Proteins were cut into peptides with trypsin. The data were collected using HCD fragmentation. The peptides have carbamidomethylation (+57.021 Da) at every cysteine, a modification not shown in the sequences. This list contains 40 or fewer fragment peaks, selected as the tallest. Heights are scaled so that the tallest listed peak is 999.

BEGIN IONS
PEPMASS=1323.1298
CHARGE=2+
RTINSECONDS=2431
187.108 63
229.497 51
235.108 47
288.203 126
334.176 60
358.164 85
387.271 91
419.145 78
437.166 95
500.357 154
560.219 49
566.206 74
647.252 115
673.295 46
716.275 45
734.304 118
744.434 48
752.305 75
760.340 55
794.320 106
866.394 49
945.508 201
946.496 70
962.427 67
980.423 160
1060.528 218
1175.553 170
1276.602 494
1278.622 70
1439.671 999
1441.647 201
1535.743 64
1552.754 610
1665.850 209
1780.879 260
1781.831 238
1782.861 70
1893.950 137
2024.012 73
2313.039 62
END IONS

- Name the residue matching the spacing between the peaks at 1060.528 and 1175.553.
  A residue mass of 115.027, that of aspartate (D), matches the observed gap of 115.025.

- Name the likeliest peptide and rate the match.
  SVFSSDELDIIYTDDNSEDLVLR
Chance of being right: 99%

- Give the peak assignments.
  y12 at 1439.67, y13 at 1552.75, y11 at 1276.60, y15 at 1780.88, y9 at 1060.53, y14 at 1665.85, y8 at 945.51, y10 at 1175.55, b9 at 980.42, y4 at 500.36, y16 at 1893.95, y2 at 288.20, b7-H2O at 734.30, internal-FSSD at 437.17, y3 at 387.27, internal-DEL at 358.16, internal-SSDE at 419.15, b7 at 752.31, y13-NH3 at 1535.74, b2 at 187.11, b3 at 334.18, y6 at 744.43, internal-FS at 235.11

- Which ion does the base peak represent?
  Peak m/z 1439.671 -> y12: the last 12 residues (YTDDNSEDLVLR), charge 1+.

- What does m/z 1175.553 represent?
  m/z 1175.553 corresponds to y10, i.e. the last 10 residues (DDNSEDLVLR), charge 1+.